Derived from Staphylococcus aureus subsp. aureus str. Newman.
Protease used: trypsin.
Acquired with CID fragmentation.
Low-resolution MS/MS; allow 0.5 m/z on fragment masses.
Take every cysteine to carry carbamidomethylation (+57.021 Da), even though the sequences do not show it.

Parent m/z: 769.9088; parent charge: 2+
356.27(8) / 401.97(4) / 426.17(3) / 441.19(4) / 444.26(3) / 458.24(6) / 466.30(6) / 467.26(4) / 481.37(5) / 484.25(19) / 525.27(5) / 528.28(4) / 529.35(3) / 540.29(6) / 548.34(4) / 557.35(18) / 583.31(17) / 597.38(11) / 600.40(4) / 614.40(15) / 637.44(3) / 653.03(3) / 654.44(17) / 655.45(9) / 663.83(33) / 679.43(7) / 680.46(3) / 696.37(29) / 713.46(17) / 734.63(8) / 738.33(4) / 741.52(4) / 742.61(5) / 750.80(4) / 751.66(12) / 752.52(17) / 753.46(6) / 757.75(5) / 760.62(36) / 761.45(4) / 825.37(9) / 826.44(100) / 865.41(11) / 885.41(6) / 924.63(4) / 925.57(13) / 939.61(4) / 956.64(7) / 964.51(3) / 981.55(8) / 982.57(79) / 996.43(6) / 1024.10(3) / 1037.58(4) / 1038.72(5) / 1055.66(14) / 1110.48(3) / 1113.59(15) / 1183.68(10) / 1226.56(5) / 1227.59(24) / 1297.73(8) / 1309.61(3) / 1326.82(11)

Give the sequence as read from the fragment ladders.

Precursor record: m/z 769.9088 | charge 2+ | neutral mass 1537.803 Da.

y ladder from the C-terminus, baseline water + proton = 19.018:
y? 356.27: +337.25 = a gap, left open
y? 484.25: +127.98 = K/Q
y? 583.31: +99.06 = V
y? 654.44: +71.13 = A
y? 826.44: +172.00 = a gap that fits A + T, or D + G (order open)
y? 925.57: +99.13 = V
y? 982.57: +57.00 = G
y? 1113.59: +131.02 = M
y? 1227.59: +114.00 = N
y? 1326.82: +99.23 = V
Subtracting the last y ion from MH+: 211.99 = a gap that fits D + P, or L/I + V (order open)

The b ions, taken from the N-terminus, build up from a proton (1.007):
b? 557.35: +556.34 = a gap, left open
b? 614.40: +57.05 = G
b? 713.46: +99.06 = V
b? 885.41: +171.95 = a gap that fits A + T, or D + G (order open)
b? 956.64: +71.23 = A
b? 1055.66: +99.02 = V
b? 1183.68: +128.02 = K/Q
b? 1297.73: +114.05 = N
Last b ion to MH+ minus water: 223.07 = a gap, left open

These singly charged ions give only part of the sequence: [211.99 Da]VNMGV[171.95 Da]AV(K/Q)N[223.07 Da].

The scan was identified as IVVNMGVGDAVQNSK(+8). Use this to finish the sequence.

IV weighs 212.152, for the gap of 211.99.
GD weighs 172.048, for the gap of 171.95.
SK(+8) weighs 223.141, for the gap of 223.07.
Its calculated mass is 1537.801 Da, and the precursor gives 1537.803.

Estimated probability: 99%
Assignments:
826.44	y8
982.57	y10
760.62	parent-H2O^2
663.83	y13^2
696.37	b7-NH3
1227.59	y12
484.25	y4
557.35	b5
752.52	b8-H2O
713.46	b7
583.31	y5
654.44	y6
1113.59	y11
614.40	b6
1055.66	b11
925.57	y9
1326.82	y13
597.38	b6-NH3
1183.68	b12
655.45	y6 iso1
1297.73	b13
356.27	y3
956.64	b10
885.41	b9
540.29	b5-NH3
466.30	y4-H2O
939.61	b10-NH3
1037.58	b11-H2O
637.44	y6-NH3
1309.61	y13-NH3
964.51	y10-H2O